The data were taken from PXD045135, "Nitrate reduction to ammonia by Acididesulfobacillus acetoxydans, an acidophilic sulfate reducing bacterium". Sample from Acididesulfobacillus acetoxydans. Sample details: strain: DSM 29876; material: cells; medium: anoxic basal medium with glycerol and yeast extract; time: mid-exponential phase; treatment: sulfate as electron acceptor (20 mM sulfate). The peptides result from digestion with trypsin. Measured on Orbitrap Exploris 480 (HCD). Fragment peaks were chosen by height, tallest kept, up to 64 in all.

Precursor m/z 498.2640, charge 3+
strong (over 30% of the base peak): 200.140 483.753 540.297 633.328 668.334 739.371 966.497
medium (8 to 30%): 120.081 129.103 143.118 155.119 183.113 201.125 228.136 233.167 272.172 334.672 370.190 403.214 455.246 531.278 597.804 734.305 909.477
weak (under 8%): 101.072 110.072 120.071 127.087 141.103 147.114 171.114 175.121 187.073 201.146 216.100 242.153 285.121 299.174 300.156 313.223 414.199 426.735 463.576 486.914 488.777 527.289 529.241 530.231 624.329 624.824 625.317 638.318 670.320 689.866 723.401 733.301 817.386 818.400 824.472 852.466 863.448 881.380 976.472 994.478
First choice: NIADLGGLAHQMPR
Probability: 99%
Could also be: none found
Elemental formula: C63H105N21O19S | Monoisotopic mass: 1491.7616 Da | Precursor error: +5.7 ppm | Bonds covered: 13 of 13 | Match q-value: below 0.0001 | Protein's organism: Acididesulfobacillus acetoxydans | Residues the ladder does not order: none
Fragment assignments: 101.072 imm. Q | 110.072 imm. H | 143.118 internal LG-CO | 171.114 internal LG | 175.121 y1 | 187.073 internal AD | 200.140 a2 | 201.146 a2 13C | 228.136 b2 | 242.153 internal GLA | 272.172 y2 | 299.174 b3 | 300.156 internal IAD | 334.672 y5++ | 370.190 y6++ | 403.214 y3 | 414.199 b4 | 426.735 y7++ | 455.246 y8++ | 483.753 y9++ | 527.289 b5 | 531.278 y4 | 540.297 y10++ | 597.804 y11++ | 624.329 y12-H2O++ | 624.824 y12-NH3++ | 633.328 y12++ | 668.334 y5 | 689.866 y13++ | 739.371 y6 | 852.466 y7 | 909.477 y8 | 966.497 y9